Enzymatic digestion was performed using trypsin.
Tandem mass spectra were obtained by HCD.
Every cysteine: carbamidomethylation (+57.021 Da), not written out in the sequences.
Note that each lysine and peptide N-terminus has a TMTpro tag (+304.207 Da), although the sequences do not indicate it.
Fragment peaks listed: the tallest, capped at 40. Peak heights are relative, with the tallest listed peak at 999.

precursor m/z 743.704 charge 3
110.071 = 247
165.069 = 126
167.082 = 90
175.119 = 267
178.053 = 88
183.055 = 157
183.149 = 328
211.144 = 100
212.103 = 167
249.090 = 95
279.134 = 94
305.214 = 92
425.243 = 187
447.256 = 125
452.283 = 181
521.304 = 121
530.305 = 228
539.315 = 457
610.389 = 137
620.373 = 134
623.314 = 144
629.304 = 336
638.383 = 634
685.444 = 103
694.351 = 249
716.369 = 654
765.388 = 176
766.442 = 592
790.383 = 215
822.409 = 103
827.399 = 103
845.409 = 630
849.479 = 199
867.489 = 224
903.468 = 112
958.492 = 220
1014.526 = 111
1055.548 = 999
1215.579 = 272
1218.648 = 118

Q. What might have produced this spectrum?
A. FSVQTM(ox)CPIEGEGNIAR
Confidence: 99%

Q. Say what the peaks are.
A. 175.119 y1 | 183.149 int. PI-CO | 211.144 int. PI | 249.090 int. TM(ox) | 305.214 whole tag | 452.283 b1 | 521.304 b2-H2O | 530.305 y5 | 539.315 b2 | 610.389 a3 | 620.373 b3-H2O | 638.383 b3 | 716.369 y7 | 766.442 b4 | 827.399 y8-H2O | 845.409 y8 | 849.479 b5-H2O | 867.489 b5 | 958.492 y9 | 1014.526 b6 | 1055.548 y10 | 1215.579 y11

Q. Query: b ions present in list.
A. b1, b2, b3, b4, b5 and b6.

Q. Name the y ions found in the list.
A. y1, y5, y7, y8, y9, y10 and y11.

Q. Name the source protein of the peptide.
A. Aminoacyl tRNA synthase complex-interacting multifunctional protein 2 (Aimp2, Q8R010, Mus musculus), residues 199 to 215.

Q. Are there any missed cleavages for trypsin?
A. Missed cleavages: none.